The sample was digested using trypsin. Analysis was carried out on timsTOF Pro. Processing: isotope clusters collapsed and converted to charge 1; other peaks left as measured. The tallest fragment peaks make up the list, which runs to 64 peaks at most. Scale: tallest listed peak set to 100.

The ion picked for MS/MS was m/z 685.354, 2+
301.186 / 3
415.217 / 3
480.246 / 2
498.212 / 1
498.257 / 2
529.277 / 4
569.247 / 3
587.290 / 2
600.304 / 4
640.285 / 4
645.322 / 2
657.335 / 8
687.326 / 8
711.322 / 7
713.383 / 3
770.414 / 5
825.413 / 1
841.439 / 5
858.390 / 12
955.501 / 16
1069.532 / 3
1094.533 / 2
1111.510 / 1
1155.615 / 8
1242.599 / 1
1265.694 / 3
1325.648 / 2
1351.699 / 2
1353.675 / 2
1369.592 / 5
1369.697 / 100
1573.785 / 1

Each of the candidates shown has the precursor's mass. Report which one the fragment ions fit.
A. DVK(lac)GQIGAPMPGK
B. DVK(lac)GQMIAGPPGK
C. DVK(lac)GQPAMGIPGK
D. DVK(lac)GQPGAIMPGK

It is A, DVK(lac)GQIGAPMPGK.

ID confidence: probable
Annotated peaks: 301.186: y3 | 415.217: b3 | 529.277: y5 | 600.304: b5 | 657.335: y7 | 713.383: b6 | 770.414: b7 | 841.439: b8 | 955.501: y10 | 1069.532: b10 | 1155.615: y11